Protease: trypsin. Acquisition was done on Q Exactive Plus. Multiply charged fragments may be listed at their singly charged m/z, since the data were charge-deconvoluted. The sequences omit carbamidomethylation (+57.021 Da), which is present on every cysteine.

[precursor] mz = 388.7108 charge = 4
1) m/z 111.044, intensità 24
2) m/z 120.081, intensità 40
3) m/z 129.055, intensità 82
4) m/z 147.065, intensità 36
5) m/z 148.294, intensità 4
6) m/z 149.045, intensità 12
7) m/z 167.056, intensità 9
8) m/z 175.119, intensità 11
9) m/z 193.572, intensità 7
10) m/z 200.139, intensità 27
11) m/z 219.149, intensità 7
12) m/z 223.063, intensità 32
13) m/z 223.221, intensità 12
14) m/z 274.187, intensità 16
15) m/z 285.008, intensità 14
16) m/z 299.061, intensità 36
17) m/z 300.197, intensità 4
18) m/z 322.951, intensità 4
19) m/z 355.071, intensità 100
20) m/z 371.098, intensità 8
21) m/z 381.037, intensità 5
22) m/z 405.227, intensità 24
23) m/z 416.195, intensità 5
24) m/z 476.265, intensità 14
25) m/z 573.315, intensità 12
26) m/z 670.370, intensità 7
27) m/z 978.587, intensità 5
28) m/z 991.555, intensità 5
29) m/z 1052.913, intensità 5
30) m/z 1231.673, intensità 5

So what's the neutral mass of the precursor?
Subtract 1.00728 from the m/z and multiply the result by 4: 1550.814 Da.

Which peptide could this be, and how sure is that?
{"NIFQHKNPPAMVR": "near certain"}

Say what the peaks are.
imm. F 120.08 | a2 200.14 | y3 405.23 | y2 274.19 | y4 476.27 | y5 573.32 | y1 175.12 | y6 670.37

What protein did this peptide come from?
2-amino-3,7-dideoxy-D-threo-hept-6-ulosonate synthase (aroGFH, A0A060HNK9), residues 228 to 240.

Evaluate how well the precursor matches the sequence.
The m/z calculates to 388.7108, so the error is +0.1 ppm.

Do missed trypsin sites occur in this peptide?
The number of missed sites is 1: after K6.

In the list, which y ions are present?
y1, y2, y3, y4, y5 and y6.